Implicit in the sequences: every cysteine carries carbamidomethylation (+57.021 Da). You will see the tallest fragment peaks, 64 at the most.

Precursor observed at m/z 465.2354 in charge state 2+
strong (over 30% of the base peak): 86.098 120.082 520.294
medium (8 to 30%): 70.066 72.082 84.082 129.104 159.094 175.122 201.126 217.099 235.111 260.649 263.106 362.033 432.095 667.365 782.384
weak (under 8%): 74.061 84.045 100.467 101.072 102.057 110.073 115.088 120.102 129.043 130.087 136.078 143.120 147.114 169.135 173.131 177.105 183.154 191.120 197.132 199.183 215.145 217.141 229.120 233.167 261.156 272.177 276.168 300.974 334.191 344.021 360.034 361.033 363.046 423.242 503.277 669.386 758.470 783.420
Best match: FDFPFTR (near certain, 99%)
Mods: none; Formula: C46H60N10O11; Share of listed intensity explained: 51%; Backbone bonds with an ion: 6 of 6; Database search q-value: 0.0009; Cleavage: one end was not made by the enzyme; Order taken from the database: none
Ion assignments:
m/z 70.066: imm. P
m/z 74.061: imm. T
m/z 120.082: imm. F
m/z 175.122: y1
m/z 235.111: a2
m/z 260.649: y4^2+
m/z 263.106: b2
m/z 276.168: y2
m/z 334.191: y5^2+
m/z 423.242: y3
m/z 503.277: y4-NH3
m/z 520.294: y4
m/z 667.365: y5
m/z 782.384: y6

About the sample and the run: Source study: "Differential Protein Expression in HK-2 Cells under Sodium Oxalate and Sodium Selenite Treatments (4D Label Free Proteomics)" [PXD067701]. Sample species: Homo sapiens. Experimental condition: strain: HK-2; material: cells. Protein cleavage by trypsin. Fragmentation by HCD; spectra measured on Q Exactive.